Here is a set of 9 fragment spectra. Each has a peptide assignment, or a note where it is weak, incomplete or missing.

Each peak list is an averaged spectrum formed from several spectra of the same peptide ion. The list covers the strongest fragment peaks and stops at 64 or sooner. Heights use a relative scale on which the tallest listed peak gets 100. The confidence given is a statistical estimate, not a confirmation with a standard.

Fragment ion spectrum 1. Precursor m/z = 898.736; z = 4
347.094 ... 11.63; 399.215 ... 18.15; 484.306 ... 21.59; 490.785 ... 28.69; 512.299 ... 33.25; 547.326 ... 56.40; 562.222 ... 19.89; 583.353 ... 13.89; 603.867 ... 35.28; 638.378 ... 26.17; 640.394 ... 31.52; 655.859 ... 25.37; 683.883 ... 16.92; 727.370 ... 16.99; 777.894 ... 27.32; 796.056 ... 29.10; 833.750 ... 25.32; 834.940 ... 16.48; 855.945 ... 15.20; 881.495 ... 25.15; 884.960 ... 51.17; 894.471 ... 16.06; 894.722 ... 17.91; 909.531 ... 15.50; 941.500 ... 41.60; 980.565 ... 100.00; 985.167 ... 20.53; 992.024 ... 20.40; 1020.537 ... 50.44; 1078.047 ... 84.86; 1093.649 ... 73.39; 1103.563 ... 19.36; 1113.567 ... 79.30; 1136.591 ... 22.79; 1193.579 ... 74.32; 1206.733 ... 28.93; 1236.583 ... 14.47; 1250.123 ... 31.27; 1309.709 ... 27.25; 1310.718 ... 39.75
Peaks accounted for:
| m/z | ion |
|---|---|
| 727.370 | y12++ |
| 777.894 | y13++ +T |
| 884.960 | y15++ +TL |
| 941.500 | y16++ +I |
| 992.024 | y17++ +T |
| 1020.537 | y18++ +G |
| 1078.047 | y19++ +D |
| 1113.567 | y20++ +A |
| 1193.579 | y21++ +C[Carbamidomethyl] |
| 796.056 | y21+++ |
| 1250.123 | y22++ +L |
| 833.750 | y22+++ |
| 1103.563 | y30+++ |
| 1136.591 | y31+++ +V |
| 399.215 | b4 |
| 512.299 | b5 +L |
| 640.394 | b6 +K |
| 881.495 | b9 +PGS |
| 980.565 | b10 +V |
| 490.785 | b10++ |
| 1093.649 | b11 +I |
| 547.326 | b11++ |
| 1206.733 | b12 +L |
| 603.867 | b12++ |
| 683.883 | b13++ +C[Carbamidomethyl] |
| 855.945 | b17++ |
| 484.306 | a5 |
| 894.471 | p-NH3++++ |
| 347.094 | internal-C[Carbamidomethyl]AD |
| 894.722 | p-NH3++++ iso1 |
Best match: LAVDLKPGSVILC[Carbamidomethyl]ADGTITLTVLHC[Carbamidomethyl]DKEQGLVR, firm

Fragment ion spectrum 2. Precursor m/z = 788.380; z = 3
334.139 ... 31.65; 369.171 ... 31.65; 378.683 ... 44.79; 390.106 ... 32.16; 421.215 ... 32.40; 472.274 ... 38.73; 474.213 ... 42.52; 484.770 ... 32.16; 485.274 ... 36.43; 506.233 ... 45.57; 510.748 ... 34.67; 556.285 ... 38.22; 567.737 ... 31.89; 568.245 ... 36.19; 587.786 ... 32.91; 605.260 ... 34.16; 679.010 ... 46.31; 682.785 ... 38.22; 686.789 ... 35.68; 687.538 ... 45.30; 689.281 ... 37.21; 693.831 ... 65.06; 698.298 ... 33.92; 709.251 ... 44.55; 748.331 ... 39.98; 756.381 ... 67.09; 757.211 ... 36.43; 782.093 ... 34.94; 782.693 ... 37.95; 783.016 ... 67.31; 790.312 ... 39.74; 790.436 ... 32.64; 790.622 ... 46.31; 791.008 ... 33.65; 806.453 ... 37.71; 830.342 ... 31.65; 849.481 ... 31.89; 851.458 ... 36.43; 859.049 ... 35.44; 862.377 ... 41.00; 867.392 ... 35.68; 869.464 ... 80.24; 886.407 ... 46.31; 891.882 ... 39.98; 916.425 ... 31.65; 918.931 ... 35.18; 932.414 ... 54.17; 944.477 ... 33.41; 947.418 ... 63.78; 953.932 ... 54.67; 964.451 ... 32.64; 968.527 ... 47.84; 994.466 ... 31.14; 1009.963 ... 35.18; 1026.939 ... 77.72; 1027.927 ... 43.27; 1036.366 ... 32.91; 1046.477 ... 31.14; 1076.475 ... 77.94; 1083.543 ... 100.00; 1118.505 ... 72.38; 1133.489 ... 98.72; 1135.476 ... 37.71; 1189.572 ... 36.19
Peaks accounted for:
| m/z | ion |
|---|---|
| 947.418 | y8 |
| 474.213 | y8++ |
| 1076.475 | y9 +E |
| 1133.489 | y10 +G |
| 698.298 | y12++ +DF |
| 953.932 | y17++ |
| 756.381 | b7 |
| 378.683 | b7++ |
| 869.464 | b8 +I |
| 968.527 | b9 +V |
| 484.770 | b9++ |
| 1083.543 | b10 +D |
| 867.392 | b16++ |
| 689.281 | y12-H2O++ |
| 994.466 | y18-H2O++ |
| 851.458 | b8-H2O |
| 782.693 | p-NH3+++ |
| 334.139 | internal-FGE |
| 485.274 | b9++ iso1 |
| 783.016 | p-NH3+++ iso1 |
Best match: KNN[Deamidated]VALDIVDFGESDDEKPEK, tentative; KN[Deamidated]NVALDIVDFGESDDEKPEK, tentative

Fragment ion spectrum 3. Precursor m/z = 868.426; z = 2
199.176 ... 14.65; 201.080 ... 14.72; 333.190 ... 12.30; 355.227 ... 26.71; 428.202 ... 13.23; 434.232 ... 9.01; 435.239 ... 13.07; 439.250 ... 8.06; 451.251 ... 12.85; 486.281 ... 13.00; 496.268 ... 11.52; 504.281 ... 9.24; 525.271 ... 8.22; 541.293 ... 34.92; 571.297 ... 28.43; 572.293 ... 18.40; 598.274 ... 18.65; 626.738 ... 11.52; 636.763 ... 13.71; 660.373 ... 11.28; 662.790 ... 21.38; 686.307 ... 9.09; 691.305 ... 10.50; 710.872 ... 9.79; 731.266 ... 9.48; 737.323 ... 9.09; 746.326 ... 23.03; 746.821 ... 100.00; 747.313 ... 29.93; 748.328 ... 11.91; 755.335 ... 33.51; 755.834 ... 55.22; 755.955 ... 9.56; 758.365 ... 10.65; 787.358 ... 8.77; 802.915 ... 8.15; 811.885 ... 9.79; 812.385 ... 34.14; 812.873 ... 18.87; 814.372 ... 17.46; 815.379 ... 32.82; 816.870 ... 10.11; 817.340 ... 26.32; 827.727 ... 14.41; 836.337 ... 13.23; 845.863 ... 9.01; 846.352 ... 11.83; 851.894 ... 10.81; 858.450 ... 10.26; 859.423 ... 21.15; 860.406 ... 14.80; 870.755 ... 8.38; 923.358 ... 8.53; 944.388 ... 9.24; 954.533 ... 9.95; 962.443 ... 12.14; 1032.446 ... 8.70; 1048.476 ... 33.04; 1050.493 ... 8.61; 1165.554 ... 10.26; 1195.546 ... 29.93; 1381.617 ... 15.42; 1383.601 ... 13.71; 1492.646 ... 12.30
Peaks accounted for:
| m/z | ion |
|---|---|
| 333.190 | y2 +WK |
| 434.232 | y3 +T |
| 571.297 | y4 +H |
| 686.307 | y5 +D |
| 814.372 | y6 +Q |
| 1048.476 | y8 +SF |
| 1195.546 | y9 +F |
| 598.274 | y9++ |
| 662.790 | y10++ +E |
| 1381.617 | y11 +G |
| 691.305 | y11++ |
| 755.335 | y12++ +Q |
| 811.885 | y13++ +L |
| 355.227 | b3 +ILQ |
| 541.293 | b5 +GE |
| 1050.493 | b9 |
| 1165.554 | b10 +D |
| 944.388 | y7-NH3 |
| 1492.646 | y12-NH3 |
| 746.326 | y12-H2O++ |
| 746.821 | y12-NH3++ |
| 758.365 | b7-NH3 |
| 199.176 | a2 |
| 859.423 | p-H2O++ |
| 572.293 | y4 iso1 |
| 747.313 | y12-NH3++ iso1 |
| 755.834 | y12++ iso1 |
Best match: ILQGEFSFQDHTWK, firm

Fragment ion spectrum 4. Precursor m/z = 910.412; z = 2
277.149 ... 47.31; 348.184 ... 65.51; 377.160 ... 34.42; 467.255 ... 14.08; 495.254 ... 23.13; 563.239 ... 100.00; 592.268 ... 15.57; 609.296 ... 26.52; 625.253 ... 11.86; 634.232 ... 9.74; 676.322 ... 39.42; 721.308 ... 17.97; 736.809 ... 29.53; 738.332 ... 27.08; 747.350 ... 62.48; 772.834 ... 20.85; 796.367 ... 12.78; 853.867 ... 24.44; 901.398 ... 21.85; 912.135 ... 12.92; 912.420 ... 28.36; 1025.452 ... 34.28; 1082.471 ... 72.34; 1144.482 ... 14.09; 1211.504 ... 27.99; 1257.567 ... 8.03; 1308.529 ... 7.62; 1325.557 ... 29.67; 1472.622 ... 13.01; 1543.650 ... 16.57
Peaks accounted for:
| m/z | ion |
|---|---|
| 377.160 | y3 +DDK |
| 563.239 | y4 +W |
| 676.322 | y5 +L |
| 747.350 | y6 +A |
| 1025.452 | y8 +N[Deamidated]Y |
| 1082.471 | y9 +G |
| 1211.504 | y10 +E |
| 1325.557 | y11 +N |
| 1472.622 | y12 +F |
| 736.809 | y12++ |
| 1543.650 | y13 +A |
| 853.867 | y14++ +Y |
| 277.149 | b2 +IY |
| 348.184 | b3 +A |
| 495.254 | b4 +F |
| 609.296 | b5 +N |
| 738.332 | b6 +E |
| 1144.482 | b10 |
| 1257.567 | b11 +L |
| 1308.529 | y11-NH3 |
| 592.268 | b5-NH3 |
| 721.308 | b6-NH3 |
| 467.255 | a4 |
| 901.398 | p-H2O++ |
Best match: IYAFNEGN[Deamidated]YALWDDK, firm

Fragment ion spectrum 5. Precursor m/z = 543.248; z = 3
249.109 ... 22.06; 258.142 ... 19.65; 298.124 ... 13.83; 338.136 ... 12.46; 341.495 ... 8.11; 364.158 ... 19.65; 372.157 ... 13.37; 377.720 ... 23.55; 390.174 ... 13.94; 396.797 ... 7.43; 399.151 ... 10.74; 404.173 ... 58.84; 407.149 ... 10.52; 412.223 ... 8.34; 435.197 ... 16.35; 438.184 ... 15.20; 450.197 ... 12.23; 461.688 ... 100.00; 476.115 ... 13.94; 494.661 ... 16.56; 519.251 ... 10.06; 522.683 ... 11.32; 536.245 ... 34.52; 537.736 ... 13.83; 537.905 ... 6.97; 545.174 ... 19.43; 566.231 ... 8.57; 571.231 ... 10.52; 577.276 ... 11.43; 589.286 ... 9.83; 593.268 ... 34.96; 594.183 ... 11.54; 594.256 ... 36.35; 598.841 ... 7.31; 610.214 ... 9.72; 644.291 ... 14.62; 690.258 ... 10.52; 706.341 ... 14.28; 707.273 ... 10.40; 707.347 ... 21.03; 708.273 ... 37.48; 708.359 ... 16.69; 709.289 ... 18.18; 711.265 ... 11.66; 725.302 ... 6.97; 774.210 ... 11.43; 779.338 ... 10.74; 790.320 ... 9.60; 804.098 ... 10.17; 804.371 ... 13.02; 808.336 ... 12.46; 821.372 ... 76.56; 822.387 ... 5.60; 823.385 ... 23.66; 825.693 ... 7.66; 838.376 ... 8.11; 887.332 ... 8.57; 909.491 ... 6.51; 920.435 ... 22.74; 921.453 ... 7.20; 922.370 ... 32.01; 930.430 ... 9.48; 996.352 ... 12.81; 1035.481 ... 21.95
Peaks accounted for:
| m/z | ion |
|---|---|
| 364.158 | y3 +C[Carbamidomethyl]GK |
| 435.197 | y4 +A |
| 536.245 | y5 +T |
| 593.268 | y6 +G |
| 706.341 | y7 +L |
| 821.372 | y8 +D |
| 920.435 | y9 +V |
| 708.273 | b6 |
| 404.173 | b7++ +V |
| 922.370 | b8 +D |
| 461.688 | b8++ |
| 1035.481 | b9 +L |
| 804.371 | y8-NH3 |
| 690.258 | b6-H2O |
| 790.320 | b7-NH3 |
| 537.736 | b10-H2O++ |
| 822.387 | y8 iso1 |
| 921.453 | y9 iso1 |
Best match: HFHGN[Deamidated]NVDLGTAC[Carbamidomethyl]GK, fair; HFHGNN[Deamidated]VDLGTAC[Carbamidomethyl]GK, speculative

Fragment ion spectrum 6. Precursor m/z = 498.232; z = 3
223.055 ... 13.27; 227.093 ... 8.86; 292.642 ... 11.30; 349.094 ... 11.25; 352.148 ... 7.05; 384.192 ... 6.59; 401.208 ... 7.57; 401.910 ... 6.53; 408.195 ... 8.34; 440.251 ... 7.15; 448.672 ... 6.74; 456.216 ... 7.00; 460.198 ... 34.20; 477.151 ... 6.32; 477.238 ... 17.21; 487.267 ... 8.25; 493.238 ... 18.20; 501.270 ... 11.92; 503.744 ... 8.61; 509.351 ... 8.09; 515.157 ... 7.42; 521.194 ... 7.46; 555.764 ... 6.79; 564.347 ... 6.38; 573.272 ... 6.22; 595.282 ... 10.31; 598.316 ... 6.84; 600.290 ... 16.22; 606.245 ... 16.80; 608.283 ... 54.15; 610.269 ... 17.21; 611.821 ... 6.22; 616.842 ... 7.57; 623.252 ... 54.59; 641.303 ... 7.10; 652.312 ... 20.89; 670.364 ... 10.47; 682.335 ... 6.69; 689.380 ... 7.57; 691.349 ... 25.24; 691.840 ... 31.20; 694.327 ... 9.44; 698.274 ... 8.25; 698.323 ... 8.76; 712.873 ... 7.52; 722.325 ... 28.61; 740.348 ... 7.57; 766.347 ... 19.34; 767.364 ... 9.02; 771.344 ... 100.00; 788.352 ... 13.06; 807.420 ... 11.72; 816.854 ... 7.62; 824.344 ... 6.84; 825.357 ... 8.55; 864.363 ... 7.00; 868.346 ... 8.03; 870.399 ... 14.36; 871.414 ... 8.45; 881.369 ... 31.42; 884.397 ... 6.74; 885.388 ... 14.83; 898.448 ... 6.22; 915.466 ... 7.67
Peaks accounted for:
| m/z | ion |
|---|---|
| 477.238 | y4 |
| 608.283 | y5 +M |
| 771.344 | y6 +Y |
| 870.399 | y7 +V |
| 460.198 | b4 |
| 623.252 | b5 +Y |
| 722.325 | b6 +V |
| 885.388 | b7 +Y |
| 868.346 | b7-NH3 |
| 694.327 | a6 |
| 349.094 | internal-MC[Carbamidomethyl]G |
| 871.414 | y7 iso1 |
Best match: KDN[Deamidated]TYVYMC[Carbamidomethyl]GLK, good

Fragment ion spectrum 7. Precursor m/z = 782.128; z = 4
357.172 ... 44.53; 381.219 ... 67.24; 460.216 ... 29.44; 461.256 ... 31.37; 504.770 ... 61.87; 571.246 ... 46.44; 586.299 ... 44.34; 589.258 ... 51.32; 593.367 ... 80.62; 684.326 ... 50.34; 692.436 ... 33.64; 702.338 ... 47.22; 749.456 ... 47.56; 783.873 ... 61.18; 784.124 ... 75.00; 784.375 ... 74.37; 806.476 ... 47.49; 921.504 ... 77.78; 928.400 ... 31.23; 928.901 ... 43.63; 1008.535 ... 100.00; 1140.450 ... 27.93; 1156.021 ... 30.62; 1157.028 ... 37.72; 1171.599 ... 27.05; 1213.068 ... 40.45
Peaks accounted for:
| m/z | ion |
|---|---|
| 381.219 | y3 +PHK |
| 593.367 | y5 +VL |
| 692.436 | y6 +V |
| 749.456 | y7 +G |
| 806.476 | y8 +G |
| 921.504 | y9 +N[Deamidated] |
| 461.256 | y9++ |
| 1008.535 | y10 +S |
| 504.770 | y10++ |
| 1171.599 | y11 +Y |
| 586.299 | y11++ |
| 1156.021 | y21++ |
| 357.172 | b3 +IEN |
| 589.258 | b5 +MT |
| 702.338 | b6 +I |
| 928.400 | b16++ |
| 571.246 | b5-H2O |
| 684.326 | b6-H2O |
| 460.216 | internal-NMTI |
| 928.901 | b16++ iso1 |
Best match: IENMTILGEDVHVC[Carbamidomethyl]DEVYSN[Deamidated]GGVVLPHK, good

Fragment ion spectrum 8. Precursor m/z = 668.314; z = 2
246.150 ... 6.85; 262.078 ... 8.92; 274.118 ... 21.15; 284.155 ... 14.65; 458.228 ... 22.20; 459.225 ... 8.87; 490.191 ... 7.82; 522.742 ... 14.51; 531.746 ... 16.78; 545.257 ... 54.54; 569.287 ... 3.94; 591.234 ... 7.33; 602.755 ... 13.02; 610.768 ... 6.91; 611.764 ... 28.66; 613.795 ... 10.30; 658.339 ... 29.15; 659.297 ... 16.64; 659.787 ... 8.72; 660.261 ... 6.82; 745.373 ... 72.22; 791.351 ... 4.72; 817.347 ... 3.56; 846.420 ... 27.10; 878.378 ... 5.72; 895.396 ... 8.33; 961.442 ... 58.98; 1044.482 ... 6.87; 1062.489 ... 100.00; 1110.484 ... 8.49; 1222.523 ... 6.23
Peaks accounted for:
| m/z | ion |
|---|---|
| 246.150 | y2 +AR |
| 458.228 | y4 +PD |
| 545.257 | y5 +S |
| 658.339 | y6 +I |
| 745.373 | y7 +S |
| 846.420 | y8 +T |
| 961.442 | y9 +N[Deamidated] |
| 1062.489 | y10 +T |
| 531.746 | y10++ |
| 1222.523 | y11 +C[Carbamidomethyl] |
| 611.764 | y11++ |
| 274.118 | b2 +LC[Carbamidomethyl] |
| 490.191 | b4 +TN[Deamidated] |
| 591.234 | b5 +T |
| 791.351 | b7 +SI |
| 878.378 | b8 +S |
| 1044.482 | y10-H2O |
| 522.742 | y10-H2O++ |
| 602.755 | y11-H2O++ |
| 660.261 | b6-H2O |
| 659.297 | p-H2O++ |
| 659.787 | p-NH3++ |
| 262.078 | internal-C[Carbamidomethyl]T |
| 459.225 | y4 iso1 |
Best match: LC[Carbamidomethyl]TN[Deamidated]TSISPDAR, firm

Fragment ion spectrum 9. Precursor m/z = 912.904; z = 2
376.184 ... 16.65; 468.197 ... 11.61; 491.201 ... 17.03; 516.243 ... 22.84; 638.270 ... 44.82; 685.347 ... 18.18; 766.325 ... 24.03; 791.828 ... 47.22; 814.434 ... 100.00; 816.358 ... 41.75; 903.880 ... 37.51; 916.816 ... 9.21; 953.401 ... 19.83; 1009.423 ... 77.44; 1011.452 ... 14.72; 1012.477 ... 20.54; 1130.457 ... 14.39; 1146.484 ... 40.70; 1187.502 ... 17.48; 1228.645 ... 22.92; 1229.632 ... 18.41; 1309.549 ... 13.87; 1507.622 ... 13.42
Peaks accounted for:
| m/z | ion |
|---|---|
| 376.184 | y4 |
| 491.201 | y5 +D |
| 638.270 | y6 +F |
| 766.325 | y7 +Q |
| 1009.423 | y9 +GW |
| 1146.484 | y10 +H |
| 1309.549 | y11 +Y |
| 791.828 | y13++ +C[Carbamidomethyl]L |
| 516.243 | b4 |
| 816.358 | b6 +YH |
| 1187.502 | b9 +GWQ |
| 468.197 | y8-NH3++ |
| 903.880 | p-H2O++ |
Best match: LEC[Carbamidomethyl]LYHGWQFDGDGK, firm

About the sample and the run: Sample: Zea mays. MS2 fragmentation method: CID.